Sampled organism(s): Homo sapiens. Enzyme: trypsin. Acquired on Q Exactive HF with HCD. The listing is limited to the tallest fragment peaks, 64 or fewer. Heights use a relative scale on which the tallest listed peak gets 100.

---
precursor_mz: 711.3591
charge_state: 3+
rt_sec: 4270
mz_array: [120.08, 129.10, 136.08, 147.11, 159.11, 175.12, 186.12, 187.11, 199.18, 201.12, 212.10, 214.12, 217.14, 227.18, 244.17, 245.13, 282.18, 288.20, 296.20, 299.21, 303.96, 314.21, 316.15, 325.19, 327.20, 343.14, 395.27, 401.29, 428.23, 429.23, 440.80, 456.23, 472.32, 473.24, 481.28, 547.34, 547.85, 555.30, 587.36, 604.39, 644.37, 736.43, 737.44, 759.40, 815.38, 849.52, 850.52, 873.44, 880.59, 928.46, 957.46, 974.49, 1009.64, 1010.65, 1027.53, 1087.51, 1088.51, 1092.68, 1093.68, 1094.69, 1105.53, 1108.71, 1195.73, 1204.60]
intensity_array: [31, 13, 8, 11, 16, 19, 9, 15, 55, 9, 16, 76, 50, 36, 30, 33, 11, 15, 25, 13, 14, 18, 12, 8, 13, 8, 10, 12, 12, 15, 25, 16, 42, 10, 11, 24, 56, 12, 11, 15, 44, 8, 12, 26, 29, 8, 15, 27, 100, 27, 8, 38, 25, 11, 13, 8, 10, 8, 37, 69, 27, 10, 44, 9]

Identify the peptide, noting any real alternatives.
MLLDPMGGIVMTNDGN[+0.9840]AILR
Confidence in the match: secure, 99%

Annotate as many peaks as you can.
175.12: y1 | 288.20: y2 | 401.29: y3 | 472.32: y4 | 587.36: y5 | 644.37: y6 | 759.40: y7 | 873.44: y8 | 974.49: y9 | 1105.53: y10 | 1204.60: y11 | 245.13: b2 | 473.24: b4 | 815.38: b8 | 928.46: b9 | 1027.53: b10 | 957.46: y9-NH3 | 1088.51: y10-NH3 | 217.14: a2 | 327.20: internal-GGIV | 343.14: internal-PMGG | 456.23: internal-PMGGI | 555.30: internal-PMGGIV

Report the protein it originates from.
T-complex protein 1 subunit gamma (CCT3, P49368), residues 49 to 68.

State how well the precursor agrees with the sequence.
m/z (calc) = 711.3565; error = +3.7 ppm.

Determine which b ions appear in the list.
b2, b4, b8, b9 and b10.